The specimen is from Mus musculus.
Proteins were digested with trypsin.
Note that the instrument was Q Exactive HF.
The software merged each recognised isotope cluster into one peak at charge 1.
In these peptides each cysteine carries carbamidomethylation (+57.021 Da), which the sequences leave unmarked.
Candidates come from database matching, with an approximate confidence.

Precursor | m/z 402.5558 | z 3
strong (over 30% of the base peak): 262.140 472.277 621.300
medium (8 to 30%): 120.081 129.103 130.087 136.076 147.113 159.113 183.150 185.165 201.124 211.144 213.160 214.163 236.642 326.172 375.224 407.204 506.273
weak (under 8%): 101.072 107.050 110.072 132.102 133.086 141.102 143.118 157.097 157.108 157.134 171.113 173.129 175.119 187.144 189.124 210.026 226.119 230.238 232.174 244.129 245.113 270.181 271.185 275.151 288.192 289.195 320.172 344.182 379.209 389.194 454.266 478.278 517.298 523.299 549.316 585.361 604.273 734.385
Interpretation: RYSVDIPLDK
Confidence: 0.99
Other candidates: none in contention
Elemental formula: C54H88N14O17
Mass error: +0.3 ppm
Backbone bonds with an ion: 8 of 9
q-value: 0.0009
Protein match: Large ribosomal subunit protein eL27 (Rpl27, P61358)
Location: 84-93
Taxon: Mus musculus
Observed mass: 1204.646 Da
Residues the ladder does not order: R1-Y2
Peak labels:
129.103  y1-H2O+
130.087  y1-NH3+
136.076  imm. Y
147.113  y1+
183.150  internal IP-CO
211.144  internal IP
236.642  y4++
244.129  y2-H2O+
245.113  y2-NH3+
262.140  y2+
320.172  b2+
326.172  internal DIP
375.224  y3+
379.209  a3+
389.194  b3-H2O+
407.204  b3+
454.266  y4-H2O+
472.277  y4+
478.278  a4+
506.273  b4+
585.361  y5+
604.273  b5-NH3+
621.300  b5+
734.385  b6+